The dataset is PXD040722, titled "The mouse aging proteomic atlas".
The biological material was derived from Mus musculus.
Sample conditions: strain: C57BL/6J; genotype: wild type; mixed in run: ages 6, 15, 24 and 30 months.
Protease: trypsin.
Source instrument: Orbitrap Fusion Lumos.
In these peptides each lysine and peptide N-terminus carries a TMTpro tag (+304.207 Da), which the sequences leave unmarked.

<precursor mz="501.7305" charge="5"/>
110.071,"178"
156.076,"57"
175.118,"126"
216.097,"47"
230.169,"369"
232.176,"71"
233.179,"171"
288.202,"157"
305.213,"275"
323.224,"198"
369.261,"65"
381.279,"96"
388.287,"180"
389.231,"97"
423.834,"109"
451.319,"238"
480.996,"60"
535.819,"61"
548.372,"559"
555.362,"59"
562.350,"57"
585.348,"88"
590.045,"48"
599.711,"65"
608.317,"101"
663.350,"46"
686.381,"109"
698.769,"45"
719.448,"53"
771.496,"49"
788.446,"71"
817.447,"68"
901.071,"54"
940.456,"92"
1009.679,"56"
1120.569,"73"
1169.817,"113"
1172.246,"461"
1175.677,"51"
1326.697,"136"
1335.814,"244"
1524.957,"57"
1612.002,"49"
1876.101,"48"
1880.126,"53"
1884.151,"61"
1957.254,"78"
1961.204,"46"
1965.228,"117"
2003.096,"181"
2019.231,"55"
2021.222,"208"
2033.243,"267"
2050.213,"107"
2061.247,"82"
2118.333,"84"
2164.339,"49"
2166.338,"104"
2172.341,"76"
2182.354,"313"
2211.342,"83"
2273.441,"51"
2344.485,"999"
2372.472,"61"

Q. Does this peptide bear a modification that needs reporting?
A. None to report.

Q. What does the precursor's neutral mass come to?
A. That works out to 2503.616 Da: (m/z − 1.00728) × 5.

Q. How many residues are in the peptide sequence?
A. 8 residues in total.

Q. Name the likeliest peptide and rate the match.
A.
1. KKPEEKPK: very strong, 99%

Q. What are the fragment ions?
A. 451.319 [y1], 548.372 [y2], 555.362 [y4++], 1335.814 [y6], 590.045 [y7+++], 369.261 [b1++], 1169.817 [b2], 1524.957 [b5], 1957.254 [b6], 305.213 [cleaved tag]

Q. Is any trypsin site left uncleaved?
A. 1 found, after K1.

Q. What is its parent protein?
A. Dual specificity calcium/calmodulin-dependent 3',5'-cyclic nucleotide phosphodiesterase 1A (Pde1a, Q61481), residues 110 to 117.

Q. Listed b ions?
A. b1, b2, b5 and b6.